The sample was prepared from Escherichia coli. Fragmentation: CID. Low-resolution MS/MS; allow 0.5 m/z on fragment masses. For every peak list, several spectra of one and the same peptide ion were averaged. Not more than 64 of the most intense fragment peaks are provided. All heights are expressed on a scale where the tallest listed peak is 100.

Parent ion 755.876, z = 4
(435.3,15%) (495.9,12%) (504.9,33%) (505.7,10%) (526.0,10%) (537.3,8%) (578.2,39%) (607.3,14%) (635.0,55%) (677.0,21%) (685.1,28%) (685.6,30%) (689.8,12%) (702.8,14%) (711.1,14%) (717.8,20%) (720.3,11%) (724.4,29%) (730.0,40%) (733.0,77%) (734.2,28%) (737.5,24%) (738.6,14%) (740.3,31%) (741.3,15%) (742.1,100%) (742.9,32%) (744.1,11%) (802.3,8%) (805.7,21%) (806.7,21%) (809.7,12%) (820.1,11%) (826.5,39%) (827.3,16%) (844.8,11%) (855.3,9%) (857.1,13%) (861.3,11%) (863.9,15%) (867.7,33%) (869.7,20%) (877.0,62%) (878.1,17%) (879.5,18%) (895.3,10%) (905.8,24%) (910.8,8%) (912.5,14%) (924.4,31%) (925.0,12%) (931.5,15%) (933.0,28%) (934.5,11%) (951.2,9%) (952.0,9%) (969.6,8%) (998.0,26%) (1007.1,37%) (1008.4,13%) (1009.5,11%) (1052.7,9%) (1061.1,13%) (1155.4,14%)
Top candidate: HC[Carbamidomethyl]VEPTNGLFITLPEDDLSFQATFIR, probability 0.99
Modifications: carbamidomethylation on C2 | Molecular formula: C136H206N34O42S | Matched intensity: 43% | Organism: Escherichia coli | Stretches of unproven order: H1-T6, N7-G8, P14-E15, D17-L18, S19-Q21, A22-T23, F24-R26
Interpreted peaks:
  435.3 y3 +FIR
  607.3 y5 +AT
  969.6 y8 +SFQ
  826.5 y14++
  877.0 y15++ +T
  1007.1 y17++ +FI
  724.4 b6
  895.3 b8 +NG
  1008.4 b9 +L
  504.9 b9++
  1155.4 b10 +F
  578.2 b10++
  635.0 b11++ +I
  685.6 b12++ +T
  742.1 b13++ +L
  855.3 b15++ +PE
  912.5 b16++ +D
  733.0 b13-H2O++